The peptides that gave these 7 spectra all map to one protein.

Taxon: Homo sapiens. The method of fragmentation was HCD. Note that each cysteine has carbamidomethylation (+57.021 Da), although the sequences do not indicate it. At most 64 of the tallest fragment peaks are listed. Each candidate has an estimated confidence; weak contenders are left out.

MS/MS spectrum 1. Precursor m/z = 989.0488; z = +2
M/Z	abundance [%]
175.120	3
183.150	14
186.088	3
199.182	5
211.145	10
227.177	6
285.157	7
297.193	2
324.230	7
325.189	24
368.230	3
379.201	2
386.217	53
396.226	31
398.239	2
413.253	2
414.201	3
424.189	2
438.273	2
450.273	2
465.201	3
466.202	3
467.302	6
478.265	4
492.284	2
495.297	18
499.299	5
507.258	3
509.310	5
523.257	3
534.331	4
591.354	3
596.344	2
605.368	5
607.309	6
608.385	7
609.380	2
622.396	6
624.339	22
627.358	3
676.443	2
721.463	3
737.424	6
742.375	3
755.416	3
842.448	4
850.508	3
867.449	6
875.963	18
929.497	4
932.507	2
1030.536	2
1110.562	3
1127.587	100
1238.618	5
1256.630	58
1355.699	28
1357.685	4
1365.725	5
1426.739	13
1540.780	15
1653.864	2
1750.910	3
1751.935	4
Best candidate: LLPINAVEPTSSQQIPNR (confidence 99%)
Identified fragments:
| m/z | ion |
|---|---|
| 175.120 | y1+ |
| 386.217 | y3+ |
| 499.299 | y4+ |
| 627.358 | y5+ |
| 755.416 | y6+ |
| 842.448 | y7+ |
| 1030.536 | y9+ |
| 1127.587 | y10+ |
| 1256.630 | y11+ |
| 1355.699 | y12+ |
| 1426.739 | y13+ |
| 1540.780 | y14+ |
| 1653.864 | y15+ |
| 1750.910 | y16+ |
| 875.963 | y16++ |
| 932.507 | y17++ |
| 227.177 | b2+ |
| 324.230 | b3+ |
| 622.396 | b6+ |
| 721.463 | b7+ |
| 850.508 | b8+ |
| 507.258 | y9-NH3++ |
| 1110.562 | y10-NH3+ |
| 1238.618 | y11-H2O+ |
| 867.449 | y16-NH3++ |
| 534.331 | b5-NH3+ |
| 605.368 | b6-NH3+ |
| 199.182 | a2+ |
| 183.150 | internal-LP-CO |
| 186.088 | internal-NA |
| 211.145 | internal-LP |
| 285.157 | internal-NAV |
| 325.189 | internal-PIN |
| 396.226 | internal-PINA |
| 398.239 | internal-INAV |
| 414.201 | internal-NAVE |
| 438.273 | internal-LPIN |
| 495.297 | internal-PINAV |
| 624.339 | internal-PINAVE |

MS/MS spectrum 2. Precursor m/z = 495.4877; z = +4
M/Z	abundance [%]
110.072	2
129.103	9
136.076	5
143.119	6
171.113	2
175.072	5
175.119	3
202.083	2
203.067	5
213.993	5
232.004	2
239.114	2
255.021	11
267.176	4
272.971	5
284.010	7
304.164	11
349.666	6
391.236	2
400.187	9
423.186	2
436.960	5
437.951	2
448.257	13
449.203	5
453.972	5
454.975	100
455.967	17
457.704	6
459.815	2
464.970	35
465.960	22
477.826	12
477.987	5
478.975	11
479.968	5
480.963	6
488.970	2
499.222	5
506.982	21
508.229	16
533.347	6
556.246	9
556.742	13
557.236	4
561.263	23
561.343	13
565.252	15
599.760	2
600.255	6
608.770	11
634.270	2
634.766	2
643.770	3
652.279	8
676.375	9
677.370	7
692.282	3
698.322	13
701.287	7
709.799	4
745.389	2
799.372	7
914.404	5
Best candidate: KVYGIDSSNTN(+0.98)THGAEER (confidence 99%)
Identified fragments:
| m/z | ion |
|---|---|
| 175.119 | y1+ |
| 304.164 | y2+ |
| 561.263 | y5+ |
| 698.322 | y6+ |
| 349.666 | y6++ |
| 799.372 | y7+ |
| 400.187 | y7++ |
| 914.404 | y8+ |
| 457.704 | y8++ |
| 508.229 | y9++ |
| 565.252 | y10++ |
| 608.770 | y11++ |
| 652.279 | y12++ |
| 709.799 | y13++ |
| 391.236 | b3+ |
| 448.257 | b4+ |
| 561.343 | b5+ |
| 676.375 | b6+ |
| 499.222 | y9-H2O++ |
| 556.246 | y10-H2O++ |
| 556.742 | y10-NH3++ |
| 599.760 | y11-H2O++ |
| 600.255 | y11-NH3++ |
| 643.770 | y12-NH3++ |
| 701.287 | y13-NH3++ |
| 745.389 | b7-H2O+ |
| 533.347 | a5+ |
| 449.203 | internal-YGID |
| 110.072 | imm(H) |
| 136.076 | imm(Y) |

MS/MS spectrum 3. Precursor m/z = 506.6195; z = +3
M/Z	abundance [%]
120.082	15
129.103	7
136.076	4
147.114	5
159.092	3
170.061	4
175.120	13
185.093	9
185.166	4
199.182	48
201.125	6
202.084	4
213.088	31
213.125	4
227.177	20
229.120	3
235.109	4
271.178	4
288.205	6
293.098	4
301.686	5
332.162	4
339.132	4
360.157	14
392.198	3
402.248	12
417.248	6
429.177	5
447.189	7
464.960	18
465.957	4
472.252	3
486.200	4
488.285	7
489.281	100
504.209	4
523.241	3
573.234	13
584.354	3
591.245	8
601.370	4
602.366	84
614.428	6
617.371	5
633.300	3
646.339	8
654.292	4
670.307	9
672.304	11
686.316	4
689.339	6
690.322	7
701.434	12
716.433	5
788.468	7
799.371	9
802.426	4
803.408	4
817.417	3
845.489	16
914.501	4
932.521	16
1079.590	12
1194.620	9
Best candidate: ILPDFSGSVISNIR (confidence 99%)
Identified fragments:
| m/z | ion |
|---|---|
| 175.120 | y1+ |
| 288.205 | y2+ |
| 402.248 | y3+ |
| 489.281 | y4+ |
| 602.366 | y5+ |
| 301.686 | y5++ |
| 701.434 | y6+ |
| 788.468 | y7+ |
| 845.489 | y8+ |
| 932.521 | y9+ |
| 1079.590 | y10+ |
| 1194.620 | y11+ |
| 646.339 | y12++ |
| 227.177 | b2+ |
| 817.417 | b8+ |
| 271.178 | y2-NH3+ |
| 472.252 | y4-NH3+ |
| 584.354 | y5-H2O+ |
| 199.182 | a2+ |
| 185.093 | internal-PD-CO |
| 201.125 | internal-IS |
| 202.084 | internal-SN |
| 213.088 | internal-PD |
| 235.109 | internal-FS |
| 360.157 | internal-PDF |
| 447.189 | internal-PDFS |
| 504.209 | internal-PDFSG |
| 591.245 | internal-PDFSGS |
| 120.082 | imm(F) |

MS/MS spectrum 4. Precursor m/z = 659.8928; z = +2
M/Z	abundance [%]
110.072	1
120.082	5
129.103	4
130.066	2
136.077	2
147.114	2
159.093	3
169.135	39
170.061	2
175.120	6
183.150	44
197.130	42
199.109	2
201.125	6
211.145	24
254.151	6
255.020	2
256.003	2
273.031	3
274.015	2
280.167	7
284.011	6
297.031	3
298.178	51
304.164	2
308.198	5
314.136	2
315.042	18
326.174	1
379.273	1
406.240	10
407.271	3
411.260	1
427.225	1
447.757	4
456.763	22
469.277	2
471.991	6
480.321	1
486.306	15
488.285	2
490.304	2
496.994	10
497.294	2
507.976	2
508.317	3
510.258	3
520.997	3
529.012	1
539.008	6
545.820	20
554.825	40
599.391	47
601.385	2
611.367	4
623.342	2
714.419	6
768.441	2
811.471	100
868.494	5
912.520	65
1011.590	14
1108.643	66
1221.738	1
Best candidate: PLPVTPDLPTLR (confidence 99%)
Identified fragments:
| m/z | ion |
|---|---|
| 175.120 | y1+ |
| 486.306 | y4+ |
| 599.391 | y5+ |
| 714.419 | y6+ |
| 811.471 | y7+ |
| 406.240 | y7++ |
| 912.520 | y8+ |
| 456.763 | y8++ |
| 1011.590 | y9+ |
| 1108.643 | y10+ |
| 554.825 | y10++ |
| 1221.738 | y11+ |
| 611.367 | y11++ |
| 211.145 | b2+ |
| 308.198 | b3+ |
| 407.271 | b4+ |
| 508.317 | b5+ |
| 469.277 | y4-NH3+ |
| 447.757 | y8-H2O++ |
| 497.294 | y9-H2O++ |
| 545.820 | y10-H2O++ |
| 490.304 | b5-H2O+ |
| 183.150 | a2+ |
| 379.273 | a4+ |
| 480.321 | a5+ |
| 169.135 | internal-PV-CO |
| 197.130 | internal-PV |
| 199.109 | internal-TP |
| 201.125 | internal-VT |
| 280.167 | internal-PVT-H2O |
| 298.178 | internal-PVT |
| 314.136 | internal-TPD |
| 326.174 | internal-PDL |
| 411.260 | internal-LPVT |
| 510.258 | internal-PVTPD |
| 623.342 | internal-PVTPDL |

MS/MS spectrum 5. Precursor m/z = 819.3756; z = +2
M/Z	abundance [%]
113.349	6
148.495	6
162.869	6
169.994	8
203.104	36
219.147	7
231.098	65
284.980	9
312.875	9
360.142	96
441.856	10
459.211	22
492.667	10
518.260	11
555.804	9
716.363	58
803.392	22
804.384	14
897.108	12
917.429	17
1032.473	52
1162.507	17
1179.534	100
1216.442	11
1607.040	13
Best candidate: TEEVFN(+0.98)NSPTNQEK (confidence 85%) / TEEVFNN(+0.98)SPTNQEK (confidence 15%)
Identified fragments (top candidate):
| m/z | ion |
|---|---|
| 518.260 | y4+ |
| 716.363 | y6+ |
| 803.392 | y7+ |
| 917.429 | y8+ |
| 1032.473 | y9+ |
| 1179.534 | y10+ |
| 231.098 | b2+ |
| 360.142 | b3+ |
| 459.211 | b4+ |
| 1162.507 | y10-NH3+ |
| 203.104 | a2+ |

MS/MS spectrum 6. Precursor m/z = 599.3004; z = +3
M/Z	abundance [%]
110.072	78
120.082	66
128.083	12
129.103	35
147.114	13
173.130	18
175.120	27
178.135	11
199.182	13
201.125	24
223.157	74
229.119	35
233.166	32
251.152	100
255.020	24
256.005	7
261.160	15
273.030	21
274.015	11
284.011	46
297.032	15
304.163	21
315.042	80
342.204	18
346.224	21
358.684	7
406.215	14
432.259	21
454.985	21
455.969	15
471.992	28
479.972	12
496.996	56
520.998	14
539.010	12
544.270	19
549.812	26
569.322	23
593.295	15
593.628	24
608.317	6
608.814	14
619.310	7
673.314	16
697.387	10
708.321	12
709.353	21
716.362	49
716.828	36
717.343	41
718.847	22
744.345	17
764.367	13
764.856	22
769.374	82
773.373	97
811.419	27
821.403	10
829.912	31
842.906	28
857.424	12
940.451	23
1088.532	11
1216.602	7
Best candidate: HLLSEEFENQHKER (confidence 99%)
Identified fragments:
| m/z | ion |
|---|---|
| 175.120 | y1+ |
| 304.163 | y2+ |
| 432.259 | y3+ |
| 569.322 | y4+ |
| 697.387 | y5+ |
| 811.419 | y6+ |
| 406.215 | y6++ |
| 544.270 | y8++ |
| 673.314 | y10++ |
| 716.828 | y11++ |
| 773.373 | y12++ |
| 829.912 | y13++ |
| 251.152 | b2+ |
| 709.353 | b6+ |
| 708.321 | y11-NH3++ |
| 764.367 | y12-H2O++ |
| 764.856 | y12-NH3++ |
| 821.403 | y13-NH3++ |
| 346.224 | b3-H2O+ |
| 223.157 | a2+ |
| 593.295 | precursor-H2O+++ |
| 593.628 | precursor-NH3+++ |
| 173.130 | internal-LS-CO |
| 201.125 | internal-LS |
| 110.072 | imm(H) |
| 120.082 | imm(F) |

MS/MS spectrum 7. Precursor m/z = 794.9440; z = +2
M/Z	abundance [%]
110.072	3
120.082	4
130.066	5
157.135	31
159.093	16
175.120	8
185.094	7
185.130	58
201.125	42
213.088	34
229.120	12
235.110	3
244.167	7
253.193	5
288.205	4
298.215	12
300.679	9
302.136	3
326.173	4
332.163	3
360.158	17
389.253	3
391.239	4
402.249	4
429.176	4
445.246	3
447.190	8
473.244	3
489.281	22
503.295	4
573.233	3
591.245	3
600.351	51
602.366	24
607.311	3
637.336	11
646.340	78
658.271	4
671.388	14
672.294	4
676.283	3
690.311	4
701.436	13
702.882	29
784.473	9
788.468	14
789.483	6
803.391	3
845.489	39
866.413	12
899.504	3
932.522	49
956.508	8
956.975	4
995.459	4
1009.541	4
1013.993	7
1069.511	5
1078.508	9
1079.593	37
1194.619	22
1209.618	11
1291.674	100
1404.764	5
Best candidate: AILPDFSGSVISNIR (confidence 99%)
Identified fragments:
| m/z | ion |
|---|---|
| 175.120 | y1+ |
| 288.205 | y2+ |
| 402.249 | y3+ |
| 489.281 | y4+ |
| 602.366 | y5+ |
| 701.436 | y6+ |
| 788.468 | y7+ |
| 845.489 | y8+ |
| 932.522 | y9+ |
| 1079.593 | y10+ |
| 1194.619 | y11+ |
| 1291.674 | y12+ |
| 646.340 | y12++ |
| 1404.764 | y13+ |
| 702.882 | y13++ |
| 185.130 | b2+ |
| 298.215 | b3+ |
| 637.336 | y12-H2O++ |
| 157.135 | a2+ |
| 185.094 | internal-PD-CO |
| 201.125 | internal-IS |
| 213.088 | internal-PD |
| 235.110 | internal-FS |
| 326.173 | internal-LPD |
| 360.158 | internal-PDF |
| 447.190 | internal-PDFS |
| 473.244 | internal-LPDF |
| 591.245 | internal-PDFSGS |
| 120.082 | imm(F) |
Another precursor seems to contribute: SASETEALPSETRPLVEAEWEAGMTDFPK, charge 4, m/z 795.38; its peaks: y2+ 244.167, y3+ 391.239, y5+ 607.311, b7+ 676.283, y8+ 866.413, y9+ 995.459

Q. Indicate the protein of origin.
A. Probable methyltransferase-like protein 25 (METTL25, Q8N6Q8).

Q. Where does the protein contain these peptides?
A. PLPVTPDLPTLR (6-17), KVYGIDSSNTNTHGAEER (199-216), TEEVFNNSPTNQEK (258-271), AILPDFSGSVISNIR (276-290), ILPDFSGSVISNIR (277-290), LLPINAVEPTSSQQIPNR (317-334), HLLSEEFENQHKER (415-428).

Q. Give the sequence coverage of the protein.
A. Sequence coverage is 15% (91 of 603 residues).